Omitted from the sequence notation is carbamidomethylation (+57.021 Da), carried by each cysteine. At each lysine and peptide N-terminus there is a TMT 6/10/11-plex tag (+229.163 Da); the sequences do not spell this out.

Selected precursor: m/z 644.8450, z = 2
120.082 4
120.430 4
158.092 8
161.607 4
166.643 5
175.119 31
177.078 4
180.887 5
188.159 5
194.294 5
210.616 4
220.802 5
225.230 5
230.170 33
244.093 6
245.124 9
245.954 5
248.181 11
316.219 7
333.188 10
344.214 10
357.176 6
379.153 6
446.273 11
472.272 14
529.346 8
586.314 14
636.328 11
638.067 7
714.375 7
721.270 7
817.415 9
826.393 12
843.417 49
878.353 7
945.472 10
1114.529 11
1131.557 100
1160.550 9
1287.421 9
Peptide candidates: {"NQNQEIASR": 0.99}
Formula: C49[13C]4H90N17[15N]O19 | Theoretical neutral mass: 1287.6734 Da | Explained intensity: 50% | Bonds covered: 7 of 8 | Measured neutral mass: 1287.675 Da | Termini: one end was not made by the enzyme | Residues the ladder does not order: A7-S8
Identified fragments: 158.092 -> y1-NH3; 175.119 -> y1; 230.170 -> intact tag; 245.124 -> y2-NH3; 316.219 -> a1; 333.188 -> y3; 344.214 -> b1; 446.273 -> y4; 472.272 -> b2; 586.314 -> b3; 636.328 -> prec-NH3++; 714.375 -> b4; 817.415 -> y7; 826.393 -> b5-NH3; 843.417 -> b5; 945.472 -> y8

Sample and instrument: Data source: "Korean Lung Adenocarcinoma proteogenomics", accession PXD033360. Source organism: Homo sapiens. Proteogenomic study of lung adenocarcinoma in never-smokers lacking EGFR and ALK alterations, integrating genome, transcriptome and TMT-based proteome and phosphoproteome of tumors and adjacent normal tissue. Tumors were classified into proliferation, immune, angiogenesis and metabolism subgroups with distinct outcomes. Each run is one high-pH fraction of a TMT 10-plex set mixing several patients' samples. Sample conditions: material: lung tissue; clinical group: never-smoker lung adenocarcinoma without EGFR or ALK alteration; extract: tryptic peptides, high-pH reversed-phase fraction, global proteome; fraction: 11. Digested with trypsin. Fragmentation by HCD; spectra measured on Q Exactive.